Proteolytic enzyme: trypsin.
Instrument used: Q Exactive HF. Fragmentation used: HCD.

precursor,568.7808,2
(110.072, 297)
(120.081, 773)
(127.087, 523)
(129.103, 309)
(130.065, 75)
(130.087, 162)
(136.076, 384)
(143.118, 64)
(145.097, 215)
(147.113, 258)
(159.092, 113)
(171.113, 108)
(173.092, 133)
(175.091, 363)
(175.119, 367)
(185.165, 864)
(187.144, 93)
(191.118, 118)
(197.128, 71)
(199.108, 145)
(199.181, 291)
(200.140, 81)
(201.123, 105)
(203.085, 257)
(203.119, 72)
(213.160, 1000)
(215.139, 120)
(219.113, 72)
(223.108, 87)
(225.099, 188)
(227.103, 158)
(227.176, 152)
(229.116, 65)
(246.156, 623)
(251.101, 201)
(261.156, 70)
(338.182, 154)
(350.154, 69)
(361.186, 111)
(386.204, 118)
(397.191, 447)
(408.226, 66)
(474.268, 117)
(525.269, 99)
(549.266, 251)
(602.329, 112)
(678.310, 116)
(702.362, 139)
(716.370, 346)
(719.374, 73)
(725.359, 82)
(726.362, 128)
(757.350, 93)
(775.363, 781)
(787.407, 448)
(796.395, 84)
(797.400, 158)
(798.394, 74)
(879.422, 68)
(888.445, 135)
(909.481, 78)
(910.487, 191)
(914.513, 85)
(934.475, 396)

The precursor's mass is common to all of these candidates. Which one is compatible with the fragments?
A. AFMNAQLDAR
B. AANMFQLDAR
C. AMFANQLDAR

C. The b and y ion matches total 8 for A, 5 for B and 10 for C.

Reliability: 0.99
Assigned peaks:
120.081	imm(F)
246.156	y2+
787.407	y7+
934.475	y8+
175.119	y1+
175.091	a2+
716.370	y6+
203.085	b2+
474.268	y4+
602.329	y5+
361.186	y3+
350.154	b3+